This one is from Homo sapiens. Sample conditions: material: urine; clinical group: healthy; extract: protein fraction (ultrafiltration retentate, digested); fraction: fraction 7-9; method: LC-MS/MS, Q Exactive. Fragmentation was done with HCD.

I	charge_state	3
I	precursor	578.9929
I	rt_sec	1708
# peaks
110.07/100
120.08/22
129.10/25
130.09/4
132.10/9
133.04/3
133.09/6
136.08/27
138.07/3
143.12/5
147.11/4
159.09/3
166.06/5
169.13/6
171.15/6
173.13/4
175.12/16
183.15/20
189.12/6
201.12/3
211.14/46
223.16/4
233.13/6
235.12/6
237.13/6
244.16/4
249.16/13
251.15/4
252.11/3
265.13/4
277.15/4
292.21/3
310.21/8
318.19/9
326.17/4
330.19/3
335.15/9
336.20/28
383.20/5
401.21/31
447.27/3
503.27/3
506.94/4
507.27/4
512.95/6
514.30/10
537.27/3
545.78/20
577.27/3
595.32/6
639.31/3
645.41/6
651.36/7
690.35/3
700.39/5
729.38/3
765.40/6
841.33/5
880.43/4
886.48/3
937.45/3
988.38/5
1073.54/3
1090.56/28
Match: VVHPLVPLDNHIPER
How sure: 99%
Close rivals: none in contention
Modified residues: none; Formula: C79H127N23O21; Precursor error: -0.5 ppm; Matched intensity: 65%; Organism: Homo sapiens; Observed mass: 1733.957 Da
Peak identities: 110.07 [H immonium], 171.15 [a2], 175.12 [y1], 183.15 [PL-CO internal], 211.14 [PL internal], 223.16 [HI-CO internal], 235.12 [HP internal], 237.13 [VH internal], 251.15 [HI internal], 252.11 [NH internal], 310.21 [PLV internal], 318.19 [b3-H2O], 336.20 [b3], 383.20 [y6++], 401.21 [y3], 447.27 [VHPL internal], 512.95 [y13+++], 514.30 [y4], 537.27 [y9-NH3++], 545.78 [y9++], 577.27 [PLDNH internal], 595.32 [y10++], 645.41 [b6], 651.36 [y5], 690.35 [PLDNHI internal], 700.39 [y12++], 765.40 [y6], 880.43 [y7], 1073.54 [y9-NH3], 1090.56 [y9]